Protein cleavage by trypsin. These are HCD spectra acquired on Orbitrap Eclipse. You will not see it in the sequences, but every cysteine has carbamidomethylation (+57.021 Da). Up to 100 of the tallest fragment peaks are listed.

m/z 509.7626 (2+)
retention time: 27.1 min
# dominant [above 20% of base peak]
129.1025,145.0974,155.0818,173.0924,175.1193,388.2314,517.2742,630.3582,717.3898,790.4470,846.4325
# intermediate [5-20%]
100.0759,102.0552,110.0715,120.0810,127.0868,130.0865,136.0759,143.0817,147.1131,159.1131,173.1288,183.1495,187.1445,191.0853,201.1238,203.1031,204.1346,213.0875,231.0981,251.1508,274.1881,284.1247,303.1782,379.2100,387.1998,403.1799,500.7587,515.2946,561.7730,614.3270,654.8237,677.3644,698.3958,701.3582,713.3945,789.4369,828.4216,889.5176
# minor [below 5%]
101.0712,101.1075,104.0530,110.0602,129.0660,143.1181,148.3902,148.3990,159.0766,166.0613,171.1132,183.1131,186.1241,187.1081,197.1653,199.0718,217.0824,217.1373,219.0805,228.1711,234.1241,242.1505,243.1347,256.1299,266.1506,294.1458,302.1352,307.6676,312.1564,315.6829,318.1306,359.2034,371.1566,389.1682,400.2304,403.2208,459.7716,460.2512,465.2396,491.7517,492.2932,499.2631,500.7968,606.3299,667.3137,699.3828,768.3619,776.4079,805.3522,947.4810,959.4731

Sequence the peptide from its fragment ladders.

For precursor m/z 509.7626 and charge 2+: neutral mass 1017.511 Da.

The y series goes from the C-terminus, and its starting value is water plus a proton (19.018):
y1 175.1193: +156.1015 = R
y2 274.1881: +99.0688 = V
y3 388.2314: +114.0433 = N
y4 517.2742: +129.0428 = E
y5 630.3582: +113.0840 = L/I
y6 717.3898: +87.0316 = S
y7 846.4325: +129.0427 = E
y8 947.4810: +101.0485 = T
What is left from the last y ion to MH+: 71.04 = A

Series: b; read from: N-terminus; start: a proton (1.007):
b2 173.0924: +172.0851 = a gap, perhaps A + T
b3 302.1352: +129.0428 = E
b4 389.1682: +87.0330 = S

Peptide matched to the spectrum: ATESLENVR, computed mass 1017.509 Da. The steps do not tell L from I, so the letters chosen there are not shown by the ladders.

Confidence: firm, 99%
Fragment annotation: 102.0552 E immonium, 145.0974 a2, 155.0818 b2-H2O, 173.0924 b2, 173.1288 int SL-CO, 175.1193 y1, 183.1131 int SL-H2O, 199.0718 int ES-H2O, 201.1238 int SL, 203.1031 int TE-CO, 213.0875 int TE-H2O, 217.0824 int ES, 231.0981 int TE, 243.1347 int LE, 274.1881 y2, 284.1247 b3-H2O, 302.1352 b3, 315.6829 y5^2, 318.1306 int TES, 371.1566 b4-H2O, 388.2314 y3, 389.1682 b4, 465.2396 y8-H2O^2, 499.2631 y4-H2O, 500.7587 prec-H2O^2, 517.2742 y4, 630.3582 y5, 699.3828 y6-H2O, 717.3898 y6, 828.4216 y7-H2O, 846.4325 y7, 947.4810 y8